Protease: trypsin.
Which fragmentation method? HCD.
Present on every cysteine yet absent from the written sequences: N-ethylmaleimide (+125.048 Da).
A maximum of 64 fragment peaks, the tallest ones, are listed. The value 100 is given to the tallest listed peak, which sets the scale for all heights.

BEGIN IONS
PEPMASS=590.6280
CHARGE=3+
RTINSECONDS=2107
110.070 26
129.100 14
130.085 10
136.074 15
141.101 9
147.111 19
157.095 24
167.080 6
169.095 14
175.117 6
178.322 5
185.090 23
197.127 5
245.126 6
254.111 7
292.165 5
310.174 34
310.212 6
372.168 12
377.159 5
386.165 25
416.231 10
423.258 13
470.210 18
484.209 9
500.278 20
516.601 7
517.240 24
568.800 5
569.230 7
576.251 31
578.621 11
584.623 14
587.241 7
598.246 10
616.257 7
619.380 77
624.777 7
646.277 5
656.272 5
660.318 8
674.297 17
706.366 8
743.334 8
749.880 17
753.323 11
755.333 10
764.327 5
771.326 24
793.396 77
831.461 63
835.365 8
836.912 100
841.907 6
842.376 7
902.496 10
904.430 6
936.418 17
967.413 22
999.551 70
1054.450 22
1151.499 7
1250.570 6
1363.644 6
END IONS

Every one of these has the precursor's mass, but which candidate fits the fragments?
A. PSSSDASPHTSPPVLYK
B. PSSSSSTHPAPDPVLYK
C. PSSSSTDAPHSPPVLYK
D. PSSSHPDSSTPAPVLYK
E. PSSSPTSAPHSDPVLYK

Answer: B
Matching the b and y ions to the spectrum gives 15 for A, 21 for B, 15 for C, 12 for D and 12 for E.

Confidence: 0.99
Matched peaks:
- imm. H, 110.070
- y1-18, 129.100
- y1-17, 130.085
- imm. Y, 136.074
- int(PA-28), 141.101
- y1, 147.111
- a2, 157.095
- b2-18, 167.080
- int(PA), 169.095
- b2, 185.090
- int(PV), 197.127
- b3-18, 254.111
- y2-18, 292.165
- y2, 310.174
- int(PVL), 310.212
- b8-18(2+), 377.159
- b8(2+), 386.165
- y7(2+), 416.231
- y3, 423.258
- b10(2+), 470.210
- y9(2+), 500.278
- y10(2+), 568.800
- b12(2+), 576.251
- precursor-18(3+), 584.623
- b7-18, 616.257
- y5, 619.380
- b13(2+), 624.777
- y13(2+), 706.366
- a8, 743.334
- y14(2+), 749.880
- b8-18, 753.323
- b8, 771.326
- y15(2+), 793.396
- y7, 831.461
- y16(2+), 836.912
- y8, 902.496
- y9, 999.551
- b12, 1151.499